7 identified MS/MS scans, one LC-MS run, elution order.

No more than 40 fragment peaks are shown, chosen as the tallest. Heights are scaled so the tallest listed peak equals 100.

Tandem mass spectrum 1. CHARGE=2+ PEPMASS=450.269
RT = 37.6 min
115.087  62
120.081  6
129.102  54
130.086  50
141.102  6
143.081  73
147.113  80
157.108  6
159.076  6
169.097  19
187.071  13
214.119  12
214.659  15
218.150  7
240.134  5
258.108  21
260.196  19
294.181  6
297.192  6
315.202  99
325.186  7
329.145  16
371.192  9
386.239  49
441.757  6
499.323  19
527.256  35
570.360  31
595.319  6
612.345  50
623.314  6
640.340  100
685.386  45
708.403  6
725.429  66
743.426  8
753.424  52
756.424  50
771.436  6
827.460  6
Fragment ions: y1 +K (147.113), y2 +L (260.196), y7 (743.426), b5 (527.256), b6 +L (640.340), b7 +L (753.424), y1-H2O (129.102), y1-NH3 (130.086), y5-H2O (499.323), b6-NH3 (623.314), a6 (612.345), a7 (725.429), p-NH3²⁺ (441.757)
Suggested sequence: RPESGLLK
Confidence in the match: 99%
Elemental formula: C39H70N12O12

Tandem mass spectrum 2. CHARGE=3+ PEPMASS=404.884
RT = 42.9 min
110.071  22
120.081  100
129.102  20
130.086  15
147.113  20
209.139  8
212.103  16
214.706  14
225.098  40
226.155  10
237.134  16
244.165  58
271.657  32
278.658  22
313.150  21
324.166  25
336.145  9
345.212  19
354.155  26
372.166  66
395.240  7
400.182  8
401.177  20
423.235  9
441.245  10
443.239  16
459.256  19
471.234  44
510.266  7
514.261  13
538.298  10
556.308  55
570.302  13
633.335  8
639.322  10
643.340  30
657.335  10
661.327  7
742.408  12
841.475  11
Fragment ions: y1 +K (147.113), y2 +P (244.165), y3 +T (345.212), y4 +N (459.256), y5 +P (556.308), y5²⁺ (278.658), y6 +S (643.340), y7 +V (742.408), y8 +V (841.475), b3 +FSH (372.166), b4 +V (471.234), b5 +V (570.302), b6 +S (657.335), y1-H2O (129.102), y1-NH3 (130.086), y2-H2O (226.155), y4-H2O (441.245), y5-H2O (538.298), b3-H2O (354.155), b6-H2O (639.322), a4 (443.239), int. HV-CO (209.139), int. PN (212.103), int. SH (225.098), int. HV (237.134), int. PNT (313.150), int. SHV (324.166), int. SPNT (400.182), int. SHVV (423.235), imm H (110.071), imm F (120.081)
Suggested sequence: FSHVVSPNTPK
Confidence in the match: 99%
Elemental formula: C55H85N15O16

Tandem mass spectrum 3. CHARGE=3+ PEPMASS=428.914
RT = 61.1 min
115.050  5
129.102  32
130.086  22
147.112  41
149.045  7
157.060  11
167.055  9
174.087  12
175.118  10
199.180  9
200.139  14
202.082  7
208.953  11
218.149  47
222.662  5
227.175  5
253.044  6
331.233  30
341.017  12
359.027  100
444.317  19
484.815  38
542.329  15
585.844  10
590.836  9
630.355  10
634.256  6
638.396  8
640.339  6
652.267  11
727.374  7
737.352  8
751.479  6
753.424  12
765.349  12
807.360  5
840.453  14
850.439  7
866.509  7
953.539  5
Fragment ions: y1 +K (147.112), y2 +A (218.149), y3 +I (331.233), y4 +I (444.317), y4²⁺ (222.662), y9²⁺ (484.815), y10²⁺ +D (542.329), y11²⁺ +S (585.844), b2 +NS (202.082), y1-H2O (129.102), y1-NH3 (130.086), y2-H2O (200.139), a2 (174.087), int. LI-CO (199.180), int. LI (227.175)
Suggested sequence: NSDGRPTLIIAK
Confidence in the match: 99%
Elemental formula: C55H97N17O18

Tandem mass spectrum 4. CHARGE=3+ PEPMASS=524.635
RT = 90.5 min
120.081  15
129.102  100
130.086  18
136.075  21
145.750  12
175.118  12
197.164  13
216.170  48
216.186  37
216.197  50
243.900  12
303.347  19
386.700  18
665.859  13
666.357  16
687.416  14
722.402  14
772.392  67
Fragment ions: y1 +R (175.118), y6 (772.392), y6²⁺ (386.700), y12²⁺ (665.859), y13²⁺ +L (722.402), b7 (687.416), imm F (120.081), y12²⁺ M+1 (666.357)
Suggested sequence: KLAFGLGLPKDEQR
Confidence in the match: 90%
Elemental formula: C71H118N20O20

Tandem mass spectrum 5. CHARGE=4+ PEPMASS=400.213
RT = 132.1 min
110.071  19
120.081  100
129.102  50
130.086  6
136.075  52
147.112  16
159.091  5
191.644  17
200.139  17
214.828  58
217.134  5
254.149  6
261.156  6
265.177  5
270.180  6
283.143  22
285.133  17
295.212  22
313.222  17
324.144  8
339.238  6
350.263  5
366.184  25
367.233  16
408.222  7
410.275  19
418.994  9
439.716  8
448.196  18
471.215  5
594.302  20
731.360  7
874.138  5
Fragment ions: y1 +K (147.112), y2 +N (261.156), y3 +F (408.222), y4 +W (594.302), y5 +H (731.360), y5²⁺ (366.184), y6²⁺ +F (439.716), b2 +AK (200.139), b3 +L (313.222), b4 +P (410.275), y1-H2O (129.102), y1-NH3 (130.086), b3-H2O (295.212), int. FH (285.133), int. HW (324.144), int. KLP (339.238), int. YFH (448.196), int. FHW (471.215), imm H (110.071), imm F (120.081), imm Y (136.075), imm W (159.091)
Suggested sequence: AKLPFYFHWFNK
Confidence in the match: 99%
Elemental formula: C83H108N18O15

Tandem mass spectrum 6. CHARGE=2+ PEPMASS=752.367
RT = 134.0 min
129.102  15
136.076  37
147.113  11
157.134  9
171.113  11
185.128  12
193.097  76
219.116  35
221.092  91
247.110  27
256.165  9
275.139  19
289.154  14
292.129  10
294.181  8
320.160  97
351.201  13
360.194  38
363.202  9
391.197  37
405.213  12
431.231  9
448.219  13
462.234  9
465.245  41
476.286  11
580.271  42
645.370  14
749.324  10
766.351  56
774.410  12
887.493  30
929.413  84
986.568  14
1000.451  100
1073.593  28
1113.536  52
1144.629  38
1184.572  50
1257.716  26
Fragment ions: y1 +K (147.113), y2 +F (294.181), y3 +G (351.201), y4 +N (465.245), y5 +D (580.271), y6 +W (766.351), y7 +Y (929.413), y8 +A (1000.451), y9 +L (1113.536), y10 +A (1184.572), b2 +GY (221.092), b3 +V (320.160), b4 +A (391.197), y1-H2O (129.102), y4-NH3 (448.219), y6-NH3 (749.324), a2 (193.097), a4 (363.202), int. AL-CO (157.134), int. VA (171.113), int. AL (185.128), int. ALA (256.165), imm Y (136.076)
Suggested sequence: GYVALAYWDNGFK
Confidence in the match: 99%
Elemental formula: C73H98N16O19

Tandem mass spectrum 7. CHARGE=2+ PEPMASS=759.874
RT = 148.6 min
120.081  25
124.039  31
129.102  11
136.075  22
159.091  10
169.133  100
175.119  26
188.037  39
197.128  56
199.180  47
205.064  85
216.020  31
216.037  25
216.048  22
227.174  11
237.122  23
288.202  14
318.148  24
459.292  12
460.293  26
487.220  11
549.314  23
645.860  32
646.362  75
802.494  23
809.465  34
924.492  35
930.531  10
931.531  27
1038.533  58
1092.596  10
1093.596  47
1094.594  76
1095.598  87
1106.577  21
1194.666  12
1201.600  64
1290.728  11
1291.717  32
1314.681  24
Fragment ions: y1 +R (175.119), y2 +L (288.202), y4 +NF (549.314), y6 +FL (809.465), y7 +D (924.492), y8 +N (1038.533), y9 +Y (1201.600), y10 +I (1314.681), b2 +GM[Oxidation] (205.064), b3 +I (318.148), imm F (120.081), imm Y (136.075)
Suggested sequence: GM[Oxidation]IYNDFLNFLR
Confidence in the match: 99%
Elemental formula: C70H103N17O19S

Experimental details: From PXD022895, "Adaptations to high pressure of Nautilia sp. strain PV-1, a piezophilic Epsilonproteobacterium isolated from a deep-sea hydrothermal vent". Derived from Nautilia sp. PV-1. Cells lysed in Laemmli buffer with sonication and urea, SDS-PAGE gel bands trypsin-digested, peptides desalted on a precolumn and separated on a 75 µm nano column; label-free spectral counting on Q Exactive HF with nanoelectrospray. The sample: strain: PV-1; material: cells; genome: NZ_CP026530. The protease used was trypsin. Tandem mass spectra were obtained on Q Exactive HF.